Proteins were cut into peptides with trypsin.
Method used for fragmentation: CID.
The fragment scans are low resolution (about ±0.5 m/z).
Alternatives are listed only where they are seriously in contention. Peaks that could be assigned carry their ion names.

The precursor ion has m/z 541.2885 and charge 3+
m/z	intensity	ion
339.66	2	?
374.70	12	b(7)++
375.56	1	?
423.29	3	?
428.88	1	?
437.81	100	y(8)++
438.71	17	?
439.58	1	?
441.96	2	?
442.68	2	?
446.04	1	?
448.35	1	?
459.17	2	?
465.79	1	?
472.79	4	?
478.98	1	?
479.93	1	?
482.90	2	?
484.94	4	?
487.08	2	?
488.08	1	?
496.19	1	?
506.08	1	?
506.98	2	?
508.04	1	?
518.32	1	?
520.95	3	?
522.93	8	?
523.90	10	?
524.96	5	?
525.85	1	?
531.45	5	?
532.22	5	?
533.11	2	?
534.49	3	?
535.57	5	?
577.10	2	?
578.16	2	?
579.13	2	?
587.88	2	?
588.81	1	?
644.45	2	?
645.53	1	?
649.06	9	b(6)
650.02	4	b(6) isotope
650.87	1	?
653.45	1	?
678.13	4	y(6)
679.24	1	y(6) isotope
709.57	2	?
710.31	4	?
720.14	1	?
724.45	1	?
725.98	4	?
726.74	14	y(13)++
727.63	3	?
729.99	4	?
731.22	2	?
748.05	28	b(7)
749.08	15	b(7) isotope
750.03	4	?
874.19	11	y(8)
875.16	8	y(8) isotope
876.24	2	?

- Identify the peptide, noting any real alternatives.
  1) GLYDEAVPVFDVLGK [99%]

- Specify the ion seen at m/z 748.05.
  m/z 748.05 is due to b(7), that is, the first 7 residues (GLYDEAV), charge 1+.

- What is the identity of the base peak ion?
  m/z 437.81 = y(8)++; the last 8 residues (PVFDVLGK), charge 2+.